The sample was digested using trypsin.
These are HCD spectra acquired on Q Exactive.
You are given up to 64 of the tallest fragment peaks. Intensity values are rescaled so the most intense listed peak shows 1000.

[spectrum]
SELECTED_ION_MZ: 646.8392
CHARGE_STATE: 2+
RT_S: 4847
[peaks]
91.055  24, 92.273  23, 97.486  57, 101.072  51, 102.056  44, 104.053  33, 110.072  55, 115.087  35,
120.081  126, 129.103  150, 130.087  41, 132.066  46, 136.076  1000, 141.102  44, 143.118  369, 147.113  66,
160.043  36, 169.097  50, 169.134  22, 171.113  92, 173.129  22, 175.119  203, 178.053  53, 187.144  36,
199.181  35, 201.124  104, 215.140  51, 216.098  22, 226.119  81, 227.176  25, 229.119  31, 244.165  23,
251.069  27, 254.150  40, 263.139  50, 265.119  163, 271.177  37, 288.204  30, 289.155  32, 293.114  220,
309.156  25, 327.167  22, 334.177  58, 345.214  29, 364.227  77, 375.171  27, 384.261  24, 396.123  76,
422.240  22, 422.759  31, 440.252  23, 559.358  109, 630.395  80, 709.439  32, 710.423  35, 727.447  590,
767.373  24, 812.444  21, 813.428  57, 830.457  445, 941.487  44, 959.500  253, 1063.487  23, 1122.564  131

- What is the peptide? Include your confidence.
  GIYECPAGTILR
P(correct): 99%

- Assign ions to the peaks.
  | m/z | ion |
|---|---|
| 102.056 | Imm-E |
| 136.076 | Imm-Y |
| 141.102 | internal-PA-CO |
| 143.118 | a2 |
| 169.097 | internal-PA |
| 171.113 | b2 |
| 175.119 | y1 |
| 187.144 | internal-TI-CO |
| 199.181 | internal-IL-CO |
| 215.140 | internal-TI |
| 226.119 | internal-PAG |
| 227.176 | internal-IL |
| 265.119 | internal-YE-CO |
| 271.177 | y2-NH3 |
| 288.204 | y2 |
| 293.114 | internal-YE |
| 327.167 | internal-PAGT |
| 334.177 | b3 |
| 364.227 | y7++ |
| 384.261 | y3-NH3 |
| 396.123 | internal-YEC |
| 440.252 | internal-PAGTI |
| 559.358 | y5 |
| 630.395 | y6 |
| 709.439 | y7-H2O |
| 710.423 | y7-NH3 |
| 727.447 | y7 |
| 812.444 | y8-H2O |
| 813.428 | y8-NH3 |
| 830.457 | y8 |
| 941.487 | y9-H2O |
| 959.500 | y9 |
| 1122.564 | y10 |

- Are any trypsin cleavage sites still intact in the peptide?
  It has none.

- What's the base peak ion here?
  That peak, m/z 136.076, is Imm-Y: the immonium ion of tyrosine.